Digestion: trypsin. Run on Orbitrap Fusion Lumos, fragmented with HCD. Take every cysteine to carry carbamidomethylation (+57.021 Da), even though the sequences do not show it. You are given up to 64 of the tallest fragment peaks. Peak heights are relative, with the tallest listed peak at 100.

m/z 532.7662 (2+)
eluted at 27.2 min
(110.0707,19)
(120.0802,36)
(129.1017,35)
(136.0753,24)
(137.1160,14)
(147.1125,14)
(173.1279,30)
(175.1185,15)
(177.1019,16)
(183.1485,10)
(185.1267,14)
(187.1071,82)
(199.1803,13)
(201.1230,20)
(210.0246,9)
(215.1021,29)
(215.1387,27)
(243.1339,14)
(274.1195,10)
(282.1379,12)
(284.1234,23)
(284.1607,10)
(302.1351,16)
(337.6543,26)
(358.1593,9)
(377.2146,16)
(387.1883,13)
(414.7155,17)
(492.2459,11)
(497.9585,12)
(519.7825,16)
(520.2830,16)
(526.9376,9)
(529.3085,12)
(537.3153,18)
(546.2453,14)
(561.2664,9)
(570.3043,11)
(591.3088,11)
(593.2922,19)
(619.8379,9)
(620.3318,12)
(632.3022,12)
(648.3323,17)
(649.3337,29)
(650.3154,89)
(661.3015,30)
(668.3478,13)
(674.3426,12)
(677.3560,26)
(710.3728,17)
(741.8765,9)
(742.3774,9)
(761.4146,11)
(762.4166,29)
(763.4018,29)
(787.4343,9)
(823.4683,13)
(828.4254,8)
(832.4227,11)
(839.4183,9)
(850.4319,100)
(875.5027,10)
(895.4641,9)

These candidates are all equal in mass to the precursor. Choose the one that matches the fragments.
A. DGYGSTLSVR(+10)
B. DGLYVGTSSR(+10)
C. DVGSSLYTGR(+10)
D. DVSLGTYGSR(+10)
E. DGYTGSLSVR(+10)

The peptide is DVSLGTYGSR(+10) (D).

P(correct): 0.99
Assigned peaks:
  850.4319 y8
  650.3154 y6
  187.1071 a2
  763.4018 y7
  215.1021 b2
  136.0753 imm(Y)
  284.1234 b3-H2O
  593.2922 y5
  302.1351 b3
  185.1267 y1
  632.3022 y6-H2O
  832.4227 y8-H2O
  492.2459 y4